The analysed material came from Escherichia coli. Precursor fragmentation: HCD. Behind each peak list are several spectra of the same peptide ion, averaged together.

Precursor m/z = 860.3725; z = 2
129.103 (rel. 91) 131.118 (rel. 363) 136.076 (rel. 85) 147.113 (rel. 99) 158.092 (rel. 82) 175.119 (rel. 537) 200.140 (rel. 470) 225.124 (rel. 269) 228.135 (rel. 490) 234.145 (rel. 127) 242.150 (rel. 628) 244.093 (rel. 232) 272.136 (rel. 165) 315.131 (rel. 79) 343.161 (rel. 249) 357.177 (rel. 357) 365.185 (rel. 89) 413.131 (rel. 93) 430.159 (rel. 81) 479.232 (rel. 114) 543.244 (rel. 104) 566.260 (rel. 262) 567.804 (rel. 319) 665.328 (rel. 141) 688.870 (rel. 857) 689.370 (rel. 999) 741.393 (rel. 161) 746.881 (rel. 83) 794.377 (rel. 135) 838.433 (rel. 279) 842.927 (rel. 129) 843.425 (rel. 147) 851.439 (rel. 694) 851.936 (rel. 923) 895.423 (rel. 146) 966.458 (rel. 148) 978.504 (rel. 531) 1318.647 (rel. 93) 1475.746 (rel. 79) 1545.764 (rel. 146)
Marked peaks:
147.113	y1 +K
234.145	y2 +S
365.185	y3 +M
479.232	y4 +N
566.260	y5 +S
665.328	y6 +V
794.377	y7 +E
895.423	y8 +T
966.458	y9 +A
242.150	b2 +IQ
357.177	b3 +D
543.244	b5 +AD
129.103	y1-H2O
225.124	b2-NH3
315.131	QDA internal
430.159	QDAD internal
136.076	immonium Y
Best match: IQDADY[Trioxidation]ATEVSNMSK [firm, 99%]
Formula: C69H110N18O31S; Bond coverage: 12 of 14